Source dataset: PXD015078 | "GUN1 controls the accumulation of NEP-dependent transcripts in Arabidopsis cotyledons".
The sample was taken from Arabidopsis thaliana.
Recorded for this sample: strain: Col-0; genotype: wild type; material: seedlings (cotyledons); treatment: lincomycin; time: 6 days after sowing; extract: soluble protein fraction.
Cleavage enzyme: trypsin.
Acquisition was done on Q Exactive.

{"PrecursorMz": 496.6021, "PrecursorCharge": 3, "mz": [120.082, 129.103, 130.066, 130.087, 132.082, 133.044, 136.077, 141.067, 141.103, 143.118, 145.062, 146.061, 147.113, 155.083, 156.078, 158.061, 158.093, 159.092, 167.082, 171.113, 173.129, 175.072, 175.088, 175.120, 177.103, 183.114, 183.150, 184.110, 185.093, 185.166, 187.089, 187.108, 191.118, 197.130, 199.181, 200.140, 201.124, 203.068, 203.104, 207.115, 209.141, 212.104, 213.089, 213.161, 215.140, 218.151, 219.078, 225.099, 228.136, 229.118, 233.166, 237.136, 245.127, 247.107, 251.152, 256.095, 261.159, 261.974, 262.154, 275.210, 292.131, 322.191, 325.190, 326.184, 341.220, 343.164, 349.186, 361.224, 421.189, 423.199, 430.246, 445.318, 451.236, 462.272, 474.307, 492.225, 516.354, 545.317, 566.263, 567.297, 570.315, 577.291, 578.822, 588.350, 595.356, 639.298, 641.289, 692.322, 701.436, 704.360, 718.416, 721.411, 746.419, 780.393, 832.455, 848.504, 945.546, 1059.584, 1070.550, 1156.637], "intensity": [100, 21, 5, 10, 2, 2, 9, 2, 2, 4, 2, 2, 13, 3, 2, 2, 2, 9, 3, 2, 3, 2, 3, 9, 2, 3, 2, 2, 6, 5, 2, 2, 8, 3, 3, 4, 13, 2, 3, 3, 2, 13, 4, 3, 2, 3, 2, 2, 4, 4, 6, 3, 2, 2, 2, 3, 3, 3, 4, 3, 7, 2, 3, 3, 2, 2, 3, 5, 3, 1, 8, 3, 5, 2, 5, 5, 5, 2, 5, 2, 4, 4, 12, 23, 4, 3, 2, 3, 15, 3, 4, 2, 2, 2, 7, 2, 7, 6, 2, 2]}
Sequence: [Acetyl]-AAFPNLNSDAGLKK
Probability: 99%
Calculated monoisotopic mass: 1486.7780 Da | Mass error: +4.3 ppm | Share of listed intensity explained: 41% | Cleavages seen: 10 of 13 | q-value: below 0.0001 | Neutral mass: 1486.784 Da | Residues whose order the peaks leave open: A1-A2, S8-D9, G11-L12
Interpreted peaks:
F immonium: 120.082
y1-H2O: 129.103
y1-NH3: 130.087
y1: 147.113
b2-H2O: 167.082
b2: 185.093
y2: 275.210
int. PNL: 325.190
y4: 445.318
y5: 516.354
y11-NH3++: 570.315
y11++: 578.822
int. PNLNSD: 641.289
y7: 718.416
y8: 832.455
y9: 945.546
y10: 1059.584
y11: 1156.637